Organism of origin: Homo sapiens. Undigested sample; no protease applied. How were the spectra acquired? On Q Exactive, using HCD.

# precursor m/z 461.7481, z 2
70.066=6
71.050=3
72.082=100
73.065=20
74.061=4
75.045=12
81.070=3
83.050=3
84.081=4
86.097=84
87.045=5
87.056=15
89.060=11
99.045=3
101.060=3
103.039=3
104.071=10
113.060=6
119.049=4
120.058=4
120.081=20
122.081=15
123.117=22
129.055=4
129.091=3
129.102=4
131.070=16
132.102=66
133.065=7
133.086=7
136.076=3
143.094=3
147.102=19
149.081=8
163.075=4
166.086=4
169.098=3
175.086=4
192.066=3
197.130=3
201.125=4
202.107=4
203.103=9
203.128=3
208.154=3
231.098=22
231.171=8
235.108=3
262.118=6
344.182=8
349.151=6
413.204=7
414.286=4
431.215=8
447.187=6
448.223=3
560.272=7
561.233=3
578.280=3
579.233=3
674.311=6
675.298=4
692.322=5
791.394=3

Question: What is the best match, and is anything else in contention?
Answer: TEISFNVL
ID confidence: 99%

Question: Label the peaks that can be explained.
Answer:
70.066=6 [n/a]
71.050=3 [n/a]
72.082=100 [imm(V)]
73.065=20 [n/a]
74.061=4 [a1]
75.045=12 [n/a]
81.070=3 [n/a]
83.050=3 [n/a]
84.081=4 [n/a]
86.097=84 [imm(L/I)]
87.045=5 [n/a]
87.056=15 [imm(N)]
89.060=11 [n/a]
99.045=3 [n/a]
101.060=3 [n/a]
103.039=3 [n/a]
104.071=10 [n/a]
113.060=6 [n/a]
119.049=4 [n/a]
120.058=4 [n/a]
120.081=20 [imm(F)]
122.081=15 [n/a]
123.117=22 [n/a]
129.055=4 [n/a]
129.091=3 [n/a]
129.102=4 [n/a]
131.070=16 [n/a]
132.102=66 [y1]
133.065=7 [n/a]
133.086=7 [n/a]
136.076=3 [n/a]
143.094=3 [n/a]
147.102=19 [n/a]
149.081=8 [n/a]
163.075=4 [n/a]
166.086=4 [n/a]
169.098=3 [n/a]
175.086=4 [n/a]
192.066=3 [n/a]
197.130=3 [n/a]
201.125=4 [internal IS]
202.107=4 [n/a]
203.103=9 [a2]
203.128=3 [n/a]
208.154=3 [n/a]
231.098=22 [b2]
231.171=8 [y2]
235.108=3 [internal SF]
262.118=6 [internal FN]
344.182=8 [b3]
349.151=6 [internal SFN]
413.204=7 [b4-H2O]
414.286=4 [n/a]
431.215=8 [b4]
447.187=6 [n/a]
448.223=3 [internal SFNV]
560.272=7 [b5-H2O]
561.233=3 [n/a]
578.280=3 [b5]
579.233=3 [n/a]
674.311=6 [b6-H2O]
675.298=4 [b6-NH3]
692.322=5 [b6]
791.394=3 [b7]

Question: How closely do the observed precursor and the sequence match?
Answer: The calculated value is m/z 461.7477, and the resulting error is +1.0 ppm.